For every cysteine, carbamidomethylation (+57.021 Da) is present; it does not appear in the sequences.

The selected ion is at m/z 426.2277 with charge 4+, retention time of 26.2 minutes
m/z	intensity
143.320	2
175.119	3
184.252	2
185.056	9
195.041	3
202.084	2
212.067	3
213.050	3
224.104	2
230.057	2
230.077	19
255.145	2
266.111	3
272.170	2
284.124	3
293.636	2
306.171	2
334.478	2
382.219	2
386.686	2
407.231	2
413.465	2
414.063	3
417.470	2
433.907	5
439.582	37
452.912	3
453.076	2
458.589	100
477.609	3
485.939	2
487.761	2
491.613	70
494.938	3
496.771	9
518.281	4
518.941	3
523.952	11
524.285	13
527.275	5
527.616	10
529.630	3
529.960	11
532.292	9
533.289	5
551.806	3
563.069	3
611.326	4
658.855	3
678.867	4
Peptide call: DNVGPRAPGRAPNQPR (0.99)
Monoisotopic mass: 1700.8819 Da
Precursor error: -0.1 ppm
Explained intensity: 68%
Bonds covered: 10 of 15
Protein: Protein DDI1 homolog 1 (DDI1, Q8WTU0)
Neutral mass: 1700.882 Da
Order not shown by the fragments: P8-A11, P12-Q14
Peak annotations: 175.119: y1+, 202.084: a2+, 212.067: b2-H2O+, 213.050: b2-NH3+, 230.077: b2+, 255.145: y2-NH3+, 272.170: y2+, 382.219: y3-H2O+, 407.231: y11+++, 439.582: y12+++, 458.589: y13+++, 491.613: y14+++, 496.771: y9++, 529.630: y15+++, 532.292: y10++, 611.326: y5+, 678.867: y13-NH3++

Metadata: The sample comes from Homo sapiens. Proteolysis: trypsin. The technique used to fragment the peptides was HCD.